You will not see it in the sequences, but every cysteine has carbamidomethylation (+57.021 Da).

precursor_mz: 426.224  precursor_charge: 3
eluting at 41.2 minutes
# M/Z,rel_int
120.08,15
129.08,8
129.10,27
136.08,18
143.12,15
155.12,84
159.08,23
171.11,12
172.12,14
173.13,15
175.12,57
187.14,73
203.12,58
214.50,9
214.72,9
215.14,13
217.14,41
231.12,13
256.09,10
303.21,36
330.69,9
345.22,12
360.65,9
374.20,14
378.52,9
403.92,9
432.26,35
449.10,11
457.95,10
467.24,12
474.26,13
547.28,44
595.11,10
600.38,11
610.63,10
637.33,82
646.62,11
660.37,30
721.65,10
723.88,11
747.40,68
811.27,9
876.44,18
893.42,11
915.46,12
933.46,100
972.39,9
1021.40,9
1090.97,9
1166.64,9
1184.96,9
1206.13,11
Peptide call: VMIGESIDEKR - almost certain, 99%
Modifications: none
Chemical formula: C53H93N15O19S
Monoisotopic mass: 1275.6493 Da
Intensity explained: 45%
Taxon: Mus musculus
Observed mass: 1275.650 Da
Stretches of unproven order: V1-M2
Ion assignments: IG-28 internal 143.12 | IG internal 171.11 | y1 175.12 | a2 203.12 | b2 231.12 | y2 303.21 | y5^2 330.69 | y6^2 374.20 | y3 432.26 | y8^2 467.24 | y4 547.28 | y5 660.37 | y6 747.40 | y7 876.44 | y8-18 915.46 | y8 933.46

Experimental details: The sample derives from Mus musculus. The study examines how ribosomal protein composition changes with age in mouse brain tissues (cerebellum, hippocampus, cortex) compared with liver. Monosomes and polysomes were isolated at juvenile, young adult and mature adult ages and their proteins quantified by LC-MS/MS. Only one run is present, which appears to be a spectral library acquisition. Sample details: strain: CD-1 IGS. The peptides result from digestion with trypsin. The spectra were recorded on Orbitrap Fusion.